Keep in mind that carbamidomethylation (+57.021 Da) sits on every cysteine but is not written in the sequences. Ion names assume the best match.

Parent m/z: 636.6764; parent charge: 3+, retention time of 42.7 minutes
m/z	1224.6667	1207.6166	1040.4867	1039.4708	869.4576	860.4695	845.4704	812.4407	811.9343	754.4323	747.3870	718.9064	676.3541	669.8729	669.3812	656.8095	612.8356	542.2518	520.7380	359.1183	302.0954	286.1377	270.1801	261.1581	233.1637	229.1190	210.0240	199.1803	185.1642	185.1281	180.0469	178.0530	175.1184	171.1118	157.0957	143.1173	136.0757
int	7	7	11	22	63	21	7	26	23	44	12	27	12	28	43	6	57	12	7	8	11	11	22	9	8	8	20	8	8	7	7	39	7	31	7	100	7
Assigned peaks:
* 175.1184 = y1
* 1224.6667 = y10
* 612.8356 = y10(2+)
* 669.3812 = y11(2+)
* 718.9064 = y12(2+)
* 754.4323 = y13(2+)
* 811.9343 = y14(2+)
* 869.4576 = y15(2+)
* 171.1118 = b2
* 286.1377 = b3
* 143.1173 = a2
* 229.1190 = ID internal
* 302.0954 = DDA internal
* 812.4407 = y14(2+)+i
Candidates:
#1 GIDDAVLPEQVTIERPR | highly likely, 90%
Mods: none | Formula: C82H138N24O28 | Calculated monoisotopic mass: 1907.0112 Da | Precursor mass error: -2.0 ppm | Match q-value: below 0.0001 | Source protein: Arginine--tRNA ligase (argS, A0A9R0P5A8) | Location: 22-38 | Neutral mass: 1907.007 Da | Residues whose order the peaks leave open: G1-I2, P8-P16

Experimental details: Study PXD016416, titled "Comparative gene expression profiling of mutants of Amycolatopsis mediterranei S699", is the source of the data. The sample was taken from Amycolatopsis mediterranei S699. Recorded for this sample: material: cells. Digestion was done with trypsin. The spectra were recorded on Q Exactive.